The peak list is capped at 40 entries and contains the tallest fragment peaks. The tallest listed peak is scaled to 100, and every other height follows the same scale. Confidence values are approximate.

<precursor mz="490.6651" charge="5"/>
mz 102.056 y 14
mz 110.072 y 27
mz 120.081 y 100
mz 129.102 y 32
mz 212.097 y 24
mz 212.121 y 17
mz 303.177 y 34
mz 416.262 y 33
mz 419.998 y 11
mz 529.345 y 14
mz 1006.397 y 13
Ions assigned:
303.177  y3
416.262  y4
529.345  y5
102.056  imm. E
110.072  imm. H
120.081  imm. F
Suggested sequence: KAQLIDVREPNEFEGGHILGAR (tentative)

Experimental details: The sample comes from Bacillus subtilis subsp. subtilis str. 168. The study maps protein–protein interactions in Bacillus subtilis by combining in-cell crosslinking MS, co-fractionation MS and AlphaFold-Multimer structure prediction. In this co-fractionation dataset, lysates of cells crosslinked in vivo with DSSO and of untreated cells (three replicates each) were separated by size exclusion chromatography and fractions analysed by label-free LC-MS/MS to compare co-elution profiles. Sample conditions: strain: 168. The digestion used trypsin. The data come from Q Exactive.